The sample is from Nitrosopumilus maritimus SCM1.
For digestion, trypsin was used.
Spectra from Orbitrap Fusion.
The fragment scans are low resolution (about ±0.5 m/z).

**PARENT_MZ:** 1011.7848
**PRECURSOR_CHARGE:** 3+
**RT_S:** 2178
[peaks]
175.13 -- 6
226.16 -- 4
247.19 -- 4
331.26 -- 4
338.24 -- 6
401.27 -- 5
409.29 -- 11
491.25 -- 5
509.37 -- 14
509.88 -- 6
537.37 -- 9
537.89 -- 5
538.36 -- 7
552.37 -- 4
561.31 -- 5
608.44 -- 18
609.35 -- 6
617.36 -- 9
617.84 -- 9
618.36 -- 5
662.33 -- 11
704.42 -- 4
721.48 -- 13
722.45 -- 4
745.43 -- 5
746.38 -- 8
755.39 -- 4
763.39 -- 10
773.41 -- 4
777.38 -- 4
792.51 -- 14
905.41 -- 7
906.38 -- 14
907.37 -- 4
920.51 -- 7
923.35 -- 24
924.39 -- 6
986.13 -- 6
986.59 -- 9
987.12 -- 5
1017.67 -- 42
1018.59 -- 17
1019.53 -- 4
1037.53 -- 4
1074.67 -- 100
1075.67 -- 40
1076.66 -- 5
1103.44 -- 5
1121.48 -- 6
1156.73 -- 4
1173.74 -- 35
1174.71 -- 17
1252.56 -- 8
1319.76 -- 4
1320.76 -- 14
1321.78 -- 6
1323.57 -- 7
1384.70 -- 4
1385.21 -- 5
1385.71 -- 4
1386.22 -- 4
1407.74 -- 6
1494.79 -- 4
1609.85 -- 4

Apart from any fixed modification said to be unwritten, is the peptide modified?
Yes, it carries carbamidomethylation on C1, carbamidomethylation on C4 and carbamidomethylation on C8.

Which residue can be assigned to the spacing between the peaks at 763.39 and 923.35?
The peaks are 159.96 apart, matching cysteine (C) with carbamidomethylation with residue mass 160.03.

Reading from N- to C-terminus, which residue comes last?
Residue: arginine (R).

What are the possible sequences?
  C[+57.0215]GLC[+57.0215]NSAC[+57.0215]PTMATDSSFVGPQALAQAYR, confident, 99%

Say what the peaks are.
175.13 → y1+
331.26 → b3+
338.24 → y2+
409.29 → y3+
491.25 → b4+
509.37 → y9++
537.37 → y4+
537.89 → y10++
608.44 → y5+
609.35 → y5+ 13C
662.33 → b12++
721.48 → y6+
722.45 → y6+ 13C
745.43 → b7-H2O+
746.38 → b7-NH3+
763.39 → b7+
792.51 → y7+
905.41 → b8-H2O+
906.38 → b8-NH3+
907.37 → b8-NH3+ 13C
920.51 → y8+
923.35 → b8+
924.39 → b8+ 13C
1017.67 → y9+
1018.59 → y9+ 13C
1074.67 → y10+
1075.67 → y10+ 13C
1103.44 → b10-H2O+
1121.48 → b10+
1156.73 → y11-NH3+
1173.74 → y11+
1174.71 → y11+ 13C
1252.56 → b11+
1320.76 → y12+
1321.78 → y12+ 13C
1323.57 → b12+
1407.74 → y13+
1494.79 → y14+
1609.85 → y15+